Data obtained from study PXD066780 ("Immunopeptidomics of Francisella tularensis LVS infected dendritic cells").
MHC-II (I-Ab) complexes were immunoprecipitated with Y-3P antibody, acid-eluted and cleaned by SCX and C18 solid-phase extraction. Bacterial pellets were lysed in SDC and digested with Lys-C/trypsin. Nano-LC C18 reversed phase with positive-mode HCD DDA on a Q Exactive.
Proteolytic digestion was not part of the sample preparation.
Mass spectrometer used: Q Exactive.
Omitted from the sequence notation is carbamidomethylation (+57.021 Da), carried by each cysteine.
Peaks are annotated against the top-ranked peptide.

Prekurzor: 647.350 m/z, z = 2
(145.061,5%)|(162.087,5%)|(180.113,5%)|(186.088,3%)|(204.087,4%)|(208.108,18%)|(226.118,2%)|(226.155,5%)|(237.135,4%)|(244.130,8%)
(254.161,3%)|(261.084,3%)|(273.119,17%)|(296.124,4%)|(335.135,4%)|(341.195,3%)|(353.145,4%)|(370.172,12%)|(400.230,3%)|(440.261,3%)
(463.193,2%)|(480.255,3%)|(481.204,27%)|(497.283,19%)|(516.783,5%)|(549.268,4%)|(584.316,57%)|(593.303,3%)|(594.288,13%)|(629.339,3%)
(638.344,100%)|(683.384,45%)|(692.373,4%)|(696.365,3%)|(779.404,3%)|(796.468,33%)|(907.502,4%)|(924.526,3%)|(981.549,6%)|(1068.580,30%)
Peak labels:
244.130	y3
400.230	y4
497.283	y5
584.316	y6
683.384	y7
796.468	y8
924.526	y9
981.549	y10
1068.580	y11
226.118	b2
370.172	b4
480.255	y5-NH3
907.502	y9-NH3
208.108	b2-H2O
296.124	b3-NH3
353.145	b4-NH3
481.204	b5-NH3
593.303	b6-H2O
594.288	b6-NH3
692.373	b7-H2O
779.404	b8-H2O
516.783	b10-H2O 2+
638.344	precursor-H2O 2+
145.061	SG internal
186.088	GQ internal
254.161	PR internal
273.119	SGQ internal
341.195	SPR internal
440.261	VSPR internal
Shortlist:
1. QPSGQLVSPRPAG	firm
Mods: none | Molecular formula: C55H92N18O18 | Explained intensity: 91% | Bonds covered: 9 of 12 | Species: Mus musculus | Stretches of unproven order: Q1-P2, P11-G13